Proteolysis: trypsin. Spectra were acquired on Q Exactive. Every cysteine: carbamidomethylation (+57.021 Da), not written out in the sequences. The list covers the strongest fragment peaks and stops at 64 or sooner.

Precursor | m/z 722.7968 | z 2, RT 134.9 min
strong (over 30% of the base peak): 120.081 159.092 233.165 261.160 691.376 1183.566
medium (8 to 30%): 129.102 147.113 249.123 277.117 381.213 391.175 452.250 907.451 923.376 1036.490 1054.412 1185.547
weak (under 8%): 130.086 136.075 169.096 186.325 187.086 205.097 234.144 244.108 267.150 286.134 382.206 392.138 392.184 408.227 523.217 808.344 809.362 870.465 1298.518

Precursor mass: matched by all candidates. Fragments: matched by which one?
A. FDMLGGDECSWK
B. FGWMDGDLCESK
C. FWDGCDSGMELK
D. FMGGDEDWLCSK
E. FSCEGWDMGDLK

It's B: FGWMDGDLCESK.

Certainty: 99%
Annotated peaks: Imm-F at 120.081 | Imm-W at 159.092 | y8 at 923.376 | y9 at 1054.412 | b3 at 391.175 | y1 at 147.113 | y1-H2O at 129.102 | int(GW) at 244.108 | y2 at 234.144 | y7 at 808.344 | y4 at 523.217 | b2 at 205.097 | y1-NH3 at 130.086 | b2-H2O at 187.086
Probably mixed in: LFFEDTPAAAAYK/2 at m/z 722.36, with b2 at 261.160 | y3 at 381.213 | b3 at 408.227 | y4 at 452.250 | y7 at 691.376 | y9 at 907.451 | y10 at 1036.490 | y11 at 1183.566